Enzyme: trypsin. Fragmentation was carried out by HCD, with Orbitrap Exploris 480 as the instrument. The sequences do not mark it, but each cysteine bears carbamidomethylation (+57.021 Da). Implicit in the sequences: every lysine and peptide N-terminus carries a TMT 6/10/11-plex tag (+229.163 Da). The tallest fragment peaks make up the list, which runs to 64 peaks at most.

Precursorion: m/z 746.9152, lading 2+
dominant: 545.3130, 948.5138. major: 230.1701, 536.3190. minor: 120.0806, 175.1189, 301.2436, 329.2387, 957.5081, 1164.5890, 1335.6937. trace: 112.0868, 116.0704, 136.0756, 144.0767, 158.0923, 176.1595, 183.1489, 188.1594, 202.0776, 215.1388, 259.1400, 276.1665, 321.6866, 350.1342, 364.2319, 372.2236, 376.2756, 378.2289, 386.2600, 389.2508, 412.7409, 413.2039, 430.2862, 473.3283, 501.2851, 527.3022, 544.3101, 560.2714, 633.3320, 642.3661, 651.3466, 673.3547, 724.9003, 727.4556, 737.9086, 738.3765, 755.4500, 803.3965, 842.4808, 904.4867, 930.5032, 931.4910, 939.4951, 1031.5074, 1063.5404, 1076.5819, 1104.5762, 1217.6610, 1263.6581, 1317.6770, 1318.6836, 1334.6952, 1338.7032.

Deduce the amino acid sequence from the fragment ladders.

The precursor ion (m/z 746.9152, charge 2+) has a neutral mass of 1491.816 Da.

y series read C-terminus first; origin at water plus a proton (19.018):
y1 175.1189: +156.1011 = R
y2 276.1665: +101.0476 = T
y3 389.2508: +113.0843 = L/I
y4 536.3190: +147.0682 = F
y5 651.3466: +115.0276 = D
y6 738.3765: +87.0299 = S
y8 948.5138: +210.1373 = tentatively L/I + P, order unknown
y9 1063.5404: +115.0266 = D
y10 1164.5890: +101.0486 = T
Interval from the last y ion to the full peptide (MH+): 328.23 = V with the terminal +229.16

For the b series, read from the N-terminus and start from a proton (1.007):
b1 329.2387: +328.2314 = V with the terminal +229.16
b2 430.2862: +101.0475 = T
b3 545.3130: +115.0268 = D
b4 642.3661: +97.0531 = P
b5 755.4500: +113.0839 = L/I
b6 842.4808: +87.0308 = S
b7 957.5081: +115.0273 = D
b8 1104.5762: +147.0681 = F
b9 1217.6610: +113.0848 = L/I
The last b ion falls 257.15 short of MH+ minus water, which corresponds to tentatively R + T, order unknown

The peptide VTDPISDFLTR is the match, with a theoretical mass of 1491.814 Da. These steps cannot tell L from I.

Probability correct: 99%
Matched peaks: 112.0868 is imm. R-NH3 | 120.0806 is imm. F | 158.0923 is y1-NH3 | 175.1189 is y1 | 215.1388 is int(LT) | 230.1701 is intact tag | 259.1400 is y2-NH3 | 276.1665 is y2 | 301.2436 is a1 | 329.2387 is b1 | 350.1342 is int(SDF) | 372.2236 is y3-NH3 | 389.2508 is y3 | 413.2039 is int(DPIS) | 430.2862 is b2 | 527.3022 is b3-H2O | 536.3190 is y4 | 545.3130 is b3 | 560.2714 is int(PISDF) | 633.3320 is y5-H2O | 642.3661 is b4 | 651.3466 is y5 | 673.3547 is int(PISDFL) | 727.4556 is a5 | 737.9086 is p-H2O^2 | 738.3765 is y6 | 755.4500 is b5 | 842.4808 is b6 | 930.5032 is y8-H2O | 931.4910 is y8-NH3 | 939.4951 is b7-H2O | 948.5138 is y8 | 957.5081 is b7 | 1063.5404 is y9 | 1076.5819 is a8 | 1104.5762 is b8 | 1164.5890 is y10 | 1217.6610 is b9